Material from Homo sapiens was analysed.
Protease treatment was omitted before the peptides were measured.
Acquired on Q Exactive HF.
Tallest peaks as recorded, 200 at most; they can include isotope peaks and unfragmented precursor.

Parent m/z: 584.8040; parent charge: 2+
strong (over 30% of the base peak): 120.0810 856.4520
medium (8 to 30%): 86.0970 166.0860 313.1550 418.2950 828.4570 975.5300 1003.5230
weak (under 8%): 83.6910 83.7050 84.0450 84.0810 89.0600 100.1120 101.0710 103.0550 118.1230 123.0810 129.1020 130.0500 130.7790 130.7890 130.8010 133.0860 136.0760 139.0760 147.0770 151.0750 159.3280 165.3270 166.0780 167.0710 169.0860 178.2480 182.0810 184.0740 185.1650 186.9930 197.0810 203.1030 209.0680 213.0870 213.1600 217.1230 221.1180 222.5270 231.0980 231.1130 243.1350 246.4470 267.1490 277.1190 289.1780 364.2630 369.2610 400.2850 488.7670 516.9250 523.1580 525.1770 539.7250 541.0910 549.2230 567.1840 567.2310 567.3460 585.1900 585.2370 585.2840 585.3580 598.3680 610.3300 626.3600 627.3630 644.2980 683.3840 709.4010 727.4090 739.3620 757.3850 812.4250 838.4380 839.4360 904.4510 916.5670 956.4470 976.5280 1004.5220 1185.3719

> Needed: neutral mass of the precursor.
Neutral mass = 2 × (m/z − 1.00728) = 1167.593 Da.

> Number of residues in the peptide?
Number of residues: 9.

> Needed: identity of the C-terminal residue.
F, that is, phenylalanine.

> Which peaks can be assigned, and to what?
84.0450 [E-H2O immonium], 86.0970 [L/I immonium], 101.0710 [Q immonium], 120.0810 [F immonium], 166.0860 [y1], 185.1650 [a2], 203.1030 [internal ET-CO], 213.0870 [internal ET-H2O], 213.1600 [b2], 231.0980 [internal ET], 277.1190 [internal EF], 313.1550 [y2], 369.2610 [b3], 598.3680 [a5], 626.3600 [b5], 627.3630 [b5 iso1], 709.4010 [b6-H2O], 727.4090 [b6], 828.4570 [a7], 838.4380 [b7-H2O], 839.4360 [b7-H2O iso1], 856.4520 [b7], 956.4470 [y7], 975.5300 [a8], 976.5280 [a8 iso1], 1003.5230 [b8], 1004.5220 [b8 iso1]

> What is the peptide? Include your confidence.
VLRQETEFF [near certain]